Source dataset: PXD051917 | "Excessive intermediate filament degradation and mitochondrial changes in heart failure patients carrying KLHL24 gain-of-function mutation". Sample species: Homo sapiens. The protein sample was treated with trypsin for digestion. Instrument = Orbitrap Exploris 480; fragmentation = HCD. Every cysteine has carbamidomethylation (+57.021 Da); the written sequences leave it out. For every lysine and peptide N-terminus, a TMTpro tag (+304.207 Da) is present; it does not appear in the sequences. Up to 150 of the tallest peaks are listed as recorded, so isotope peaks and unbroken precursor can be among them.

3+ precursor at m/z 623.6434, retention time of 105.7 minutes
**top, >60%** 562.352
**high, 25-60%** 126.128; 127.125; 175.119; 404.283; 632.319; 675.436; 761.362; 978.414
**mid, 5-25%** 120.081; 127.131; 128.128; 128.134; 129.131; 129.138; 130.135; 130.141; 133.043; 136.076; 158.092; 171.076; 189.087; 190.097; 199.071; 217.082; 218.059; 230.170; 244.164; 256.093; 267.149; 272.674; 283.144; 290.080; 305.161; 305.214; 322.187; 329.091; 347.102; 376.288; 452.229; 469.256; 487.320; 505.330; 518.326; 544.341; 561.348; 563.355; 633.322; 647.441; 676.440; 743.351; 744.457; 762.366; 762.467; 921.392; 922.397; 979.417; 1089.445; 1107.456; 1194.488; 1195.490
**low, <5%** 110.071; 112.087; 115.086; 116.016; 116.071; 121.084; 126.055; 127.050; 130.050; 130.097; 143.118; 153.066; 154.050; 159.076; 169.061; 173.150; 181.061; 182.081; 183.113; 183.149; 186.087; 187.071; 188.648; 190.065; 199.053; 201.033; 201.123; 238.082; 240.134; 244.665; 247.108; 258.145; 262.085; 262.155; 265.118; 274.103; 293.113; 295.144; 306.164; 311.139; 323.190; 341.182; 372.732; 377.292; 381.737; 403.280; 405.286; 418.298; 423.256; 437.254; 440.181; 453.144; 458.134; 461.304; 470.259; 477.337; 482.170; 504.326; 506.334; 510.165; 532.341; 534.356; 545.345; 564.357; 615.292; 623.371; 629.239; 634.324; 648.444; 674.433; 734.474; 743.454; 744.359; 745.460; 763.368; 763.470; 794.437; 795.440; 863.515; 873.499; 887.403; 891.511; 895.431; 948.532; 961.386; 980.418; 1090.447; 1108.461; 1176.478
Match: VTGLSEGCEYFFR
Confidence: secure
Molecular formula: C78[13C]7H126N18[15N]2O25S
Share of listed intensity explained: 88%
Measured neutral mass: 1867.908 Da
Ion assignments:
175.119,y1 +R
322.187,y2 +F
469.256,y3 +F
632.319,y4 +Y
761.362,y5 +E
921.392,y6 +C
978.414,y7 +G
1107.456,y8 +E
1194.488,y9 +S
404.283,b1 +V
505.330,b2 +T
562.352,b3 +G
675.436,b4 +L
762.467,b5 +S
891.511,b6 +E
948.532,b7 +G
158.092,y1-NH3
305.161,y2-NH3
452.229,y3-NH3
615.292,y4-NH3
743.351,y5-H2O
961.386,y7-NH3
1089.445,y8-H2O
1176.478,y9-H2O
487.320,b2-H2O
544.341,b3-H2O
744.457,b5-H2O
873.499,b6-H2O
376.288,a1
477.337,a2
534.356,a3
647.441,a4
734.474,a5
863.515,a6
159.076,internal-TG
169.061,internal-EG-H2O
183.113,internal-LS-H2O
187.071,internal-EG
189.087,internal-SE-CO
190.065,internal-GC-CO
199.071,internal-SE-H2O
201.123,internal-LS
217.082,internal-SE
218.059,internal-GC
240.134,internal-GLS-H2O
256.093,internal-SEG-H2O
258.145,internal-GLS
262.085,internal-CE-CO
265.118,internal-EY-CO
267.149,internal-FF-CO
274.103,internal-SEG
283.144,internal-YF-CO
290.080,internal-CE
293.113,internal-EY
295.144,internal-FF
311.139,internal-YF
329.091,internal-EGC-H2O
347.102,internal-EGC
440.181,internal-EYF
453.144,internal-CEY
510.165,internal-GCEY
112.087,immonium R-NH3
120.081,immonium F
133.043,immonium C(cam)
136.076,immonium Y
305.214,cleaved tag
126.128,reporter
127.125,reporter
127.131,reporter
128.128,reporter
128.134,reporter
129.131,reporter
129.138,reporter
130.135,reporter
130.141,reporter
121.084,immonium F isotope
306.164,y2-NH3 isotope
323.190,y2 isotope
377.292,a1 isotope
405.286,b1 isotope
470.259,y3 isotope
506.334,b2 isotope
545.345,b3-H2O isotope
563.355,b3 isotope
564.357,b3 2nd isotope
633.322,y4 isotope
634.324,y4 2nd isotope
648.444,a4 isotope
676.440,b4 isotope
744.359,y5-H2O isotope
745.460,b5-H2O isotope
762.366,y5 isotope
763.368,y5 2nd isotope
763.470,b5 isotope
922.397,y6 isotope
979.417,y7 isotope
980.418,y7 2nd isotope
1090.447,y8-H2O isotope
1108.461,y8 isotope
1195.490,y9 isotope